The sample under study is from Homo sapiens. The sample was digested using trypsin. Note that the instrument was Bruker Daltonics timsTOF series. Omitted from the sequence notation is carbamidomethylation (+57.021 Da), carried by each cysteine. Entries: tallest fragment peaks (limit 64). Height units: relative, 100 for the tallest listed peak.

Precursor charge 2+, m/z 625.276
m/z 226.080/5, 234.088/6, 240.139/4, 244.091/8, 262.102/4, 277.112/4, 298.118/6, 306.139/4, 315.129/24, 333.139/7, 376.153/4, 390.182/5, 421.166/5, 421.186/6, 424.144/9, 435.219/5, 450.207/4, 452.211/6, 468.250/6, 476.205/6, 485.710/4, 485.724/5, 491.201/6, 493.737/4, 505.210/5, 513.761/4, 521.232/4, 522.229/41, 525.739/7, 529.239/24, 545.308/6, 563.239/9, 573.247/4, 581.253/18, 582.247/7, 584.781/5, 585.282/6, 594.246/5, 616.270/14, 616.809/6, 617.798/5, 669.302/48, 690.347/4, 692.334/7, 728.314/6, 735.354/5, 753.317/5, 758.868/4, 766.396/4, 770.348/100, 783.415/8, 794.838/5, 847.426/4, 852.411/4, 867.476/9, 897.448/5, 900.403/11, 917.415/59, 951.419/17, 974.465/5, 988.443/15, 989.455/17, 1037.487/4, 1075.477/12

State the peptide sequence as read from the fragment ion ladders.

The uncharged mass of the precursor at m/z 625.276 (2+) is 1248.537 Da.

y-ion series, C-terminus onward, starting at 19.018 (water plus a proton):
y ion 421.186: +402.168 = residues left unassigned
y ion 522.229: +101.043 = T
y ion 669.302: +147.073 = F
y ion 770.348: +101.046 = T
y ion 917.415: +147.067 = F
y ion 988.443: +71.028 = A
y ion 1075.477: +87.034 = S
The gap from the last y ion to the whole peptide (MH+) is 174.07, which corresponds to a mass that would fit S + S

b ions read from the N-terminal end; the starting point is a proton (1.007):
b ion 262.102: +261.095 = a gap that may be C(+57.02) + T, or F + N, or M(+15.99) + N (this step gives no order)
b ion 333.139: +71.037 = A
b ion 581.253: +248.114 = a gap that may be F + T (this step gives no order)
b ion 728.314: +147.061 = F

These steps get as far as {174.07}SAFTFT{402.168}, leaving the gaps open.

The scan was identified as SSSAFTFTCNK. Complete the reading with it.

174.07 = SS (calculated 174.064)
402.168 = C[Carbamidomethyl]NK (calculated 402.169)
The peptide's calculated mass is 1248.544 Da.

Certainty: confident
Matched peaks:
b3-18 244.091
b3 262.102
b4-18 315.129
b4 333.139
y3 421.186
y7-18(2+) 450.207
y8-18(2+) 485.724
y4-17 505.210
y4 522.229
y9-18(2+) 529.239
b6-18 563.239
y10-17(2+) 573.247
b6 581.253
prec-18(2+) 616.270
y5 669.302
b7 728.314
y6-17 753.317
y6 770.348
y7-17 900.403
y7 917.415
y8 988.443
y8 iso1 989.455
y9 1075.477